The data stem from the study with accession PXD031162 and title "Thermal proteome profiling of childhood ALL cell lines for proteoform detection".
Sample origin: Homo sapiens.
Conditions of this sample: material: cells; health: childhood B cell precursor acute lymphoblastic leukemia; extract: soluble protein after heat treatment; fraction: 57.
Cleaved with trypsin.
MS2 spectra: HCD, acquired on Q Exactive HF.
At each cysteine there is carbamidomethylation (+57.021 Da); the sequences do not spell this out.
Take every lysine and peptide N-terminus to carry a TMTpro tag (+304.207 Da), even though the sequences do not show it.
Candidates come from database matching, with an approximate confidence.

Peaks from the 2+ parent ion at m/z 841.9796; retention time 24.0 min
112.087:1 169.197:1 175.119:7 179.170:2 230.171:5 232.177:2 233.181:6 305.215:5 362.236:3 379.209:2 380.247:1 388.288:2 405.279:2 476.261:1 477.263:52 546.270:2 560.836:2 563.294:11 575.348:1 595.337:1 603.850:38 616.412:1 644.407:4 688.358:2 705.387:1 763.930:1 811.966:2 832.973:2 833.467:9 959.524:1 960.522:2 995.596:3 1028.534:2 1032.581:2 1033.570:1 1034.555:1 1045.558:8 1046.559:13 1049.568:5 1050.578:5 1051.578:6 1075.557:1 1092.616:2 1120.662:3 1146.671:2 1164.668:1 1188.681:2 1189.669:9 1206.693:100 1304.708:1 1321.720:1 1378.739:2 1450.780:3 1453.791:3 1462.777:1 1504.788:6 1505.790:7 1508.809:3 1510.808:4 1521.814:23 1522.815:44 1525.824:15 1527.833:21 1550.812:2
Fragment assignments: 112.087: Imm-R-NH3 | 175.119: y(1) | 305.215: intact tag | 362.236: b(1) | 379.209: y(3) | 477.263: b(2) | 546.270: y(5)-NH3 | 560.836: b(5)²⁺ | 563.294: y(5) | 595.337: y(8)-NH3²⁺ | 603.850: y(8)²⁺ | 644.407: int. PNK | 688.358: b(4) | 832.973: prec-H2O²⁺ | 833.467: prec-NH3²⁺ | 995.596: y(6) | 1092.616: y(7)-NH3 | 1120.662: b(5) | 1188.681: y(8)-H2O | 1189.669: y(8)-NH3 | 1206.693: y(8) | 1321.720: y(9)
Top candidate: GDPNKPSGFR (0.99)
PTMs: only the fixed ones; Calculated monoisotopic mass: 1681.9397 Da; Intensity explained: 55%; Bond coverage: 6 of 9; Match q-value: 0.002; Source protein: PDZ and LIM domain protein 1 (PDLIM1, O00151); Residues: 229-238; Species: Homo sapiens; Neutral mass: 1681.945 Da; Residues the ladder does not order: P3-N4, P6-S7, G8-F9